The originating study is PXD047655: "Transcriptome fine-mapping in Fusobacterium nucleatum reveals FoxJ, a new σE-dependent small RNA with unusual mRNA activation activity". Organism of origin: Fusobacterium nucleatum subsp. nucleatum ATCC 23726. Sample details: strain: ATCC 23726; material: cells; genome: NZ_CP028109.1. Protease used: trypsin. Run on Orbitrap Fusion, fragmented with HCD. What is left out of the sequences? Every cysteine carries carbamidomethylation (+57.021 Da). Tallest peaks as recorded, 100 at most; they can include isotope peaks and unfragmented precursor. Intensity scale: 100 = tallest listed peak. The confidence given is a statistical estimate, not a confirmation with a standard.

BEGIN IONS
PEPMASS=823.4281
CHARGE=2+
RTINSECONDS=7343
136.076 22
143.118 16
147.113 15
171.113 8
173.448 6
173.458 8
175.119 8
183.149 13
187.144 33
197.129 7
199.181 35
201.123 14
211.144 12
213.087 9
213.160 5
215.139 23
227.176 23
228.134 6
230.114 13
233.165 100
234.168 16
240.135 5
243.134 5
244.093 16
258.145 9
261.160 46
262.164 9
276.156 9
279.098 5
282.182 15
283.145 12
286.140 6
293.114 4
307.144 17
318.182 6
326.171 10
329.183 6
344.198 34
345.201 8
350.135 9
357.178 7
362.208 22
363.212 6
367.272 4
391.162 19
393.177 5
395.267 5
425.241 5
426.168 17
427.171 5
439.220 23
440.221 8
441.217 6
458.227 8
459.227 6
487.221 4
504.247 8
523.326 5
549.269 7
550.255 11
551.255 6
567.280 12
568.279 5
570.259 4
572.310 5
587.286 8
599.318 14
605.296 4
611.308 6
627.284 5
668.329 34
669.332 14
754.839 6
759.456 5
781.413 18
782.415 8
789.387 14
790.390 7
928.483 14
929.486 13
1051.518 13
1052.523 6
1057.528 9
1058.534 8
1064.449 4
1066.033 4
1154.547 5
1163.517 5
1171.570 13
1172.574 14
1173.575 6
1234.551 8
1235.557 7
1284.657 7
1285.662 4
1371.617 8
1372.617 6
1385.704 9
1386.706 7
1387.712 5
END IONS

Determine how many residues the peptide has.
Peptide length = 13 residues.

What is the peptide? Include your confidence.
FITLNEFLTQYEK
Probability: 99%

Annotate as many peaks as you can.
233.165 = a(2); 261.160 = b(2); 668.329 = y(5); 344.198 = b(3)-H2O; 187.144 = int(IT-CO); 439.220 = y(3); 215.139 = int(IT); 136.076 = Y immonium; 362.208 = b(3); 391.162 = int(NEF); 781.413 = y(6); 234.168 = a(2) iso1; 244.093 = int(NE); 147.113 = y(1); 669.332 = y(5) iso1; 928.483 = y(7); 1172.574 = y(9) iso1; 929.486 = y(7) iso1; 230.114 = int(TQ); 1171.570 = y(9); 567.280 = y(4); 550.255 = y(4)-NH3; 276.156 = y(2); 258.145 = y(2)-H2O; 1057.528 = y(8); 262.164 = b(2) iso1; 1385.704 = y(11); 1058.534 = y(8) iso1; 782.415 = y(6) iso1; 504.247 = int(LNEF); 440.221 = y(3) iso1; 458.227 = int(TLNE); 345.201 = b(3)-H2O iso1; 197.129 = int(IT-H2O); 357.178 = int(LNE); 1284.657 = y(10); 549.269 = y(4)-H2O; 1386.706 = y(11) iso1; 329.183 = int(TLN); 551.255 = y(4)-NH3 iso1; 363.212 = b(3) iso1; 1173.575 = y(9) iso2; 228.134 = int(LN); 393.177 = int(TQY); 568.279 = y(4) iso1; 572.310 = b(5)-NH3; 1387.712 = y(11) iso2; 1154.547 = y(9)-NH3; 1285.662 = y(10) iso1; 293.114 = int(YE)

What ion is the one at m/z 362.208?
mz=362.208; ion=b(3); description=the first 3 residues (FIT), charge 1+

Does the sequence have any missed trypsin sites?
Missed sites: 0.